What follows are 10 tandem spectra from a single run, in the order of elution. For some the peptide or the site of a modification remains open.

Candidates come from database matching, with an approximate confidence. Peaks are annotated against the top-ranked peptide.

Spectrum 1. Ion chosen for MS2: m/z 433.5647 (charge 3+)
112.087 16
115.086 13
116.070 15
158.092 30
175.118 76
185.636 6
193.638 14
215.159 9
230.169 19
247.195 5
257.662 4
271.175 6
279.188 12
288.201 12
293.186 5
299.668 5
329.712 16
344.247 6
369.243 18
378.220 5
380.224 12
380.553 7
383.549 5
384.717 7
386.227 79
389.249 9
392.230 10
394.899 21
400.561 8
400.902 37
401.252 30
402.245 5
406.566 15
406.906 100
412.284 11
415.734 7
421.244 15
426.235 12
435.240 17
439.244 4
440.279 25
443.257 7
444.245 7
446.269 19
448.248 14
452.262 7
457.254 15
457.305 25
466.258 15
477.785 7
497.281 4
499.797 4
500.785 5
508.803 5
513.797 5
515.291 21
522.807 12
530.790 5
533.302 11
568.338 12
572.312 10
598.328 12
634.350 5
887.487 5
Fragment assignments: 112.087 Imm-R-NH3; 158.092 y1-NH3; 175.118 y1; 193.638 b1++; 230.169 cleaved tag; 271.175 y2-NH3; 288.201 y2; 293.186 b3++; 378.220 b5-H3PO4++; 389.249 y3; 400.902 parent-H3PO4+++; 440.279 b2-NH3; 446.269 y4; 457.254 b7-H3PO4++; 457.305 b2; 513.797 b8-H3PO4++; 515.291 y5-H3PO4; 568.338 b3-NH3
Hits:
1. (tmt)-RAQTS(ph)GTLR: 0.60
2. (tmt)-RAQT(ph)SGTLR: 0.40

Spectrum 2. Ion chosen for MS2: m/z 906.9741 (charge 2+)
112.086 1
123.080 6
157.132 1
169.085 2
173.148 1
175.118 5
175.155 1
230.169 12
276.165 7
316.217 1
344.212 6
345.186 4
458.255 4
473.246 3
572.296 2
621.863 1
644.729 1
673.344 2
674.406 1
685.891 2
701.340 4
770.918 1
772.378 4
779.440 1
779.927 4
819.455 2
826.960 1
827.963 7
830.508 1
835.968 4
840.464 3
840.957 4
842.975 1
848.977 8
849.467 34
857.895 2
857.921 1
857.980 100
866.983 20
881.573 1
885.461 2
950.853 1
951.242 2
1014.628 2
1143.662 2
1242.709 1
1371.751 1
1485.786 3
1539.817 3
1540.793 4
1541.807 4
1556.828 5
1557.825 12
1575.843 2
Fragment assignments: 112.086 Imm-R-NH3; 175.118 y1; 230.169 cleaved tag; 276.165 y2; 316.217 a1; 344.212 b1; 345.186 y3-H3PO4; 458.255 b2; 473.246 y4-H3PO4; 572.296 b3; 621.863 b7++; 673.344 a4; 685.891 b8++; 701.340 b4; 770.918 b10-H3PO4++; 772.378 b5; 830.508 y5-H3PO4; 857.980 parent-H3PO4++; 885.461 b6; 1014.628 y7-H3PO4; 1143.662 y8-H3PO4; 1242.709 b7; 1371.751 y10-H3PO4
Hits:
1. (tmt)-NNNEALK(tmt)QS(ph)TR: 0.95

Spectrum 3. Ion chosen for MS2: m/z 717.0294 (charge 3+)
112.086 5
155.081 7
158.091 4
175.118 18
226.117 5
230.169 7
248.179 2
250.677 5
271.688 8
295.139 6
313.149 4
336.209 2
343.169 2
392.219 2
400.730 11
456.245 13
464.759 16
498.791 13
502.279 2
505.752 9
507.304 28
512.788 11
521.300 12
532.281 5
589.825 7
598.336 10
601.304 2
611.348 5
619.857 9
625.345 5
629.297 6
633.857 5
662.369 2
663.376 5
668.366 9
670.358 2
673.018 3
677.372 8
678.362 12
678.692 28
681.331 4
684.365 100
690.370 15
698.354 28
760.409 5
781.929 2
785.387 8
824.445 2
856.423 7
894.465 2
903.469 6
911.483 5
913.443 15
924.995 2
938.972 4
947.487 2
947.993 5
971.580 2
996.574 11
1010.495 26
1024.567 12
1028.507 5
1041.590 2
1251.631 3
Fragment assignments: 112.086 Imm-R-NH3; 155.081 internal PG; 158.091 y1-NH3; 175.118 y1; 226.117 internal PGA; 230.169 cleaved tag; 271.688 b2++; 313.149 internal PGAS; 336.209 b3++; 343.169 y3-NH3; 392.219 b4-NH3++; 400.730 b4++; 456.245 b6-NH3++; 464.759 b6++; 505.752 y11-H3PO4++; 512.788 b7-NH3++; 521.300 b7++; 532.281 y5; 589.825 b9-NH3++; 598.336 b9++; 601.304 y6-H3PO4; 625.345 b10-NH3++; 633.857 b10++; 668.366 b11-H2O++; 677.372 b11++; 684.365 parent-H3PO4+++; 698.354 y7-H3PO4; 760.409 b13-H3PO4++; 785.387 y8-H3PO4; 856.423 y9-H3PO4; 903.469 b16-H3PO4++; 911.483 b6-NH3; 913.443 y10-H3PO4; 1010.495 y11-H3PO4; 1024.567 b7-NH3; 1041.590 b7; 1251.631 y14-H3PO4
Hits:
1. (tmt)-RREEAGLPGASPS(ph)ATNAR: 0.95

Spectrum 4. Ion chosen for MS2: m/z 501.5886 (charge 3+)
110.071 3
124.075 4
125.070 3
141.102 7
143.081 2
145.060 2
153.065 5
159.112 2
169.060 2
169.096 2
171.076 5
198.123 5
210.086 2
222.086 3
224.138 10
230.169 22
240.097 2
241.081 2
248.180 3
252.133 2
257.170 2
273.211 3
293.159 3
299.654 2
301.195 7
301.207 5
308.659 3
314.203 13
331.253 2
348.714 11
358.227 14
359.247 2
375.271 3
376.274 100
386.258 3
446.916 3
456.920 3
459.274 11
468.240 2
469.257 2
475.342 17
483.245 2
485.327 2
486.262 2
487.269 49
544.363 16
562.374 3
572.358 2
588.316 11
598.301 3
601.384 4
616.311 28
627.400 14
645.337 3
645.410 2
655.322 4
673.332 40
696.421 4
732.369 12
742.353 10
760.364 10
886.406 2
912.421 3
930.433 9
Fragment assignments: 145.060 internal GS; 230.169 cleaved tag; 273.211 a1; 301.207 b1; 358.227 b2; 359.247 y1-NH3; 376.274 y1; 459.274 a3; 469.257 b3-H2O; 475.342 y2; 487.269 b3; 544.363 y3-H3PO4; 588.316 a4; 598.301 b4-H2O; 616.311 b4; 645.337 a5; 645.410 y4-H3PO4; 655.322 b5-H2O; 673.332 b5; 732.369 a6; 742.353 b6-H2O; 760.364 b6; 930.433 b8-H3PO4
Hits:
1. (tmt)-AGEEGSTS(ph)VK(tmt): 0.60
2. (tmt)-AGEEGST(ph)SVK(tmt): 0.35

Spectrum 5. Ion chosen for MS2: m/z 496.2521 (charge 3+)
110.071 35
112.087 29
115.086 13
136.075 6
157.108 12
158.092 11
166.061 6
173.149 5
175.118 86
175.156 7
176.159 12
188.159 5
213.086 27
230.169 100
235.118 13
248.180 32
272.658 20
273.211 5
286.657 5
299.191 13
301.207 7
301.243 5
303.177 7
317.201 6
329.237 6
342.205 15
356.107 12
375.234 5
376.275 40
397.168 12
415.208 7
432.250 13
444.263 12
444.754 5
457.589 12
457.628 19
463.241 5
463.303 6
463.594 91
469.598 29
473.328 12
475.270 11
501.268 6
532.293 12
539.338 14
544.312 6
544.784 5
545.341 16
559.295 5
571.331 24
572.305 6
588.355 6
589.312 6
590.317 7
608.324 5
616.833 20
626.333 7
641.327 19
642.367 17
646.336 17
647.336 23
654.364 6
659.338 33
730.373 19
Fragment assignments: 112.087 Imm-R-NH3; 157.108 y1-H2O; 158.092 y1-NH3; 175.118 y1; 230.169 cleaved tag; 273.211 a1; 301.207 b1; 432.250 b2; 444.754 y9++; 463.594 parent-H3PO4+++; 501.268 b3-H3PO4; 544.784 y11-H3PO4++; 571.331 y5-NH3; 572.305 b4-H3PO4; 588.355 y5; 642.367 y6-NH3; 659.338 b5-H3PO4; 730.373 b6-H3PO4
Hits:
1. (tmt)-AMS(ph)ASAAGSLRR: 0.70
2. (tmt)-AMSAS(ph)AAGSLRR: 0.30

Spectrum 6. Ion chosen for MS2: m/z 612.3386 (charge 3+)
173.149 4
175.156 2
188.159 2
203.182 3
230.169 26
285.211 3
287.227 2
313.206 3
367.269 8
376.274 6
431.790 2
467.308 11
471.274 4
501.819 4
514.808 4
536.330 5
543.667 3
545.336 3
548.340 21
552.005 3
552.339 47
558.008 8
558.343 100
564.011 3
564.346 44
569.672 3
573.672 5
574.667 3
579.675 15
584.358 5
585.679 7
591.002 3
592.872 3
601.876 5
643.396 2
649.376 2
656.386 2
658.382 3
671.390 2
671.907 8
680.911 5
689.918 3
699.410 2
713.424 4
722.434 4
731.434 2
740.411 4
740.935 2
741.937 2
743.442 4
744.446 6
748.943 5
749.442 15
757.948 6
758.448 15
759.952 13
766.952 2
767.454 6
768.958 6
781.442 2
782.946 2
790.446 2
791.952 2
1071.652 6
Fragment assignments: 230.169 cleaved tag; 367.269 y2++; 376.274 y1; 431.790 y3++; 467.308 y4++; 471.274 b3-CH4SO; 501.819 y5-H3PO4++; 545.336 y6-H3PO4++; 579.675 parent-H3PO4+++; 584.358 b4-CH4SO; 591.002 parent-CH4SO+++; 601.876 y7-H3PO4++; 671.390 b5-CH4SO; 680.911 y9-H3PO4++
Hits:
1. (tmt)-M(ox)GTLSS(ph)AEK(tmt)K(tmt): 0.75
2. (tmt)-M(ox)GTLS(ph)SAEK(tmt)K(tmt): 0.10

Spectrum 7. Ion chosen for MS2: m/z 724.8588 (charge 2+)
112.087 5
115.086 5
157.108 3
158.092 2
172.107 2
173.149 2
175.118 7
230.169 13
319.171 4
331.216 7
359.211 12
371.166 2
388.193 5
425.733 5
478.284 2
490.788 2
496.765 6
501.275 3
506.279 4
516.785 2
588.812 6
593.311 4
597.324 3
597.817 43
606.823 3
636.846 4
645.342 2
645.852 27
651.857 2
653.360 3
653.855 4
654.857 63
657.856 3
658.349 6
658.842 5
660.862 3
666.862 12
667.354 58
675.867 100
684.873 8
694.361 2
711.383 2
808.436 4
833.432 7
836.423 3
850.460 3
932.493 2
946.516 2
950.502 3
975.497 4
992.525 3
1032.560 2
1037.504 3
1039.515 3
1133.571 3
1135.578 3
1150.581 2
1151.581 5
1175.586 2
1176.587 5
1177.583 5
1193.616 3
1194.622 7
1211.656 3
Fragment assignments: 112.087 Imm-R-NH3; 157.108 y1-H2O; 158.092 y1-NH3; 175.118 y1; 230.169 cleaved tag; 319.171 y3; 331.216 a1; 359.211 b1; 388.193 y4-H3PO4; 425.733 b5++; 478.284 a2; 496.765 y9-H3PO4++; 501.275 y5-H3PO4; 506.279 b2; 516.785 b7-H3PO4++; 588.812 b9-H3PO4++; 593.311 b3; 675.867 parent-H3PO4++; 694.361 b4; 833.432 b5-NH3; 850.460 b5; 946.516 b6-NH3; 992.525 y9-H3PO4; 1032.560 b7-H3PO4
Hits:
1. (tmt)-EFSTRLS(ph)SGR: 0.98

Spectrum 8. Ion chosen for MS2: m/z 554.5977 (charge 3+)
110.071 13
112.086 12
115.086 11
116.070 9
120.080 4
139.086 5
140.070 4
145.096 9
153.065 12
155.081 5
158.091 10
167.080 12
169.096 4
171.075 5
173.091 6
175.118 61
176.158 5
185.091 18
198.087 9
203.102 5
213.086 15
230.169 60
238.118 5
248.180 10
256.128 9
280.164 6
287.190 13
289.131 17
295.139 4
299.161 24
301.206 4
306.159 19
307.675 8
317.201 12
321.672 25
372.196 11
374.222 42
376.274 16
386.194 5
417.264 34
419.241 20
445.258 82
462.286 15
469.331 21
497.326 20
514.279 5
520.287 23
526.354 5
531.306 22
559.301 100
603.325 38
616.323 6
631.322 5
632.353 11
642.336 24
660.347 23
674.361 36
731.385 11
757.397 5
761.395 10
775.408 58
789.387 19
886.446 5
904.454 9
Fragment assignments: 112.086 Imm-R-NH3; 145.096 internal TA-CO; 155.081 internal TA-H2O; 158.091 y1-NH3; 173.091 internal TA; 175.118 y1; 230.169 cleaved tag; 289.131 y2-NH3; 306.159 y2; 317.201 b1; 374.222 b2; 417.264 a3; 419.241 y3; 445.258 b3; 520.287 y4; 531.306 a4; 559.301 b4; 603.325 y5-H3PO4; 632.353 a5; 642.336 b5-H2O; 660.347 b5; 674.361 y6-H3PO4; 761.395 a6; 775.408 y7-H3PO4; 789.387 b6; 904.454 y8-H3PO4
Hits:
1. (tmt)-SGANTETAT(ph)TLMR: 0.95

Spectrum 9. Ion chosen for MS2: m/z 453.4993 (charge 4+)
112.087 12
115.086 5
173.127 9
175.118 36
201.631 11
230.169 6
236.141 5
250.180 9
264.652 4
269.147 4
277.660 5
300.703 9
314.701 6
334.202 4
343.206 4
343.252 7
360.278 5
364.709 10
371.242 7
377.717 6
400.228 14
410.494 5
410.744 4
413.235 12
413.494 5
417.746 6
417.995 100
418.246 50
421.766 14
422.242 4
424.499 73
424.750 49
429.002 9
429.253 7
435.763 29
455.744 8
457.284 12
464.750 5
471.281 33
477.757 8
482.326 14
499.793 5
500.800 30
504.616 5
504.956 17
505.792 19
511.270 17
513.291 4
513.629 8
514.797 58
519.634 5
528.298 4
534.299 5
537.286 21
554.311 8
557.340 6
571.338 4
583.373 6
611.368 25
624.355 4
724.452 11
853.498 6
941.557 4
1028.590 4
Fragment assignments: 112.087 Imm-R-NH3; 175.118 y1; 201.631 y3++; 230.169 cleaved tag; 236.141 y4-H3PO4++; 250.180 b2++; 314.701 b3++; 343.206 y6-H3PO4++; 343.252 b1; 371.242 b4++; 422.242 y8-H3PO4++; 429.002 parent-H3PO4++++; 429.253 parent-H3PO4++++ isotope; 435.763 b5++; 471.281 b6++; 482.326 b2-NH3; 505.792 b7-H2O++; 514.797 b7++; 571.338 b8++; 611.368 b3-NH3; 724.452 b4-NH3; 853.498 b5-NH3; 941.557 b6; 1028.590 b7
Hits:
1. (tmt)-IRELEASLTS(ph)ARR: 0.85
2. (tmt)-IRELEASLT(ph)SARR: 0.10

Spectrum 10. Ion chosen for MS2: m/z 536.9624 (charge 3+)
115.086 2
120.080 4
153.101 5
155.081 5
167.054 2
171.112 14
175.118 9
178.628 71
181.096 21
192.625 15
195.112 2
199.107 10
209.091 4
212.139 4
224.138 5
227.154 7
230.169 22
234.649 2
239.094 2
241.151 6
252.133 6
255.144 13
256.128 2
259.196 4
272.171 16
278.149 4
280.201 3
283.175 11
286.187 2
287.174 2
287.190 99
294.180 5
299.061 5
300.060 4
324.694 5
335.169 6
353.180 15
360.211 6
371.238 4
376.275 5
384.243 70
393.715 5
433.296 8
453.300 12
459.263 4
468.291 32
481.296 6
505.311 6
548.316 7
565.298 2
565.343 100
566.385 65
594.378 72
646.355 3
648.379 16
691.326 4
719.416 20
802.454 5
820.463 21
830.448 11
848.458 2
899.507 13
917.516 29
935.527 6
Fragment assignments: 171.112 internal PT-CO; 175.118 y1; 181.096 internal PT-H2O; 195.112 internal PP; 199.107 internal PT; 230.169 cleaved tag; 234.649 y4++; 255.144 y2-NH3; 259.196 a1; 272.171 y2; 283.175 y5++; 287.190 b1; 294.180 internal PPV; 324.694 y6-H3PO4++; 360.211 y7-H3PO4++; 371.238 y3; 384.243 b2; 453.300 a3; 459.263 y9-H3PO4++; 468.291 y4; 481.296 b3; 548.316 y5-NH3; 565.343 y5; 566.385 a4; 594.378 b4; 648.379 y6-H3PO4; 719.416 y7-H3PO4; 820.463 y8-H3PO4; 917.516 y9-H3PO4
Hits:
1. (tmt)-GPPLPTAT(ph)PPVPR: 0.99

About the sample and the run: Taxonomy: Chlamydomonas reinhardtii. Sample details: method: TMT 6-plex, Q Exactive Plus. Proteins were digested with trypsin. MS/MS fragmentation: HCD.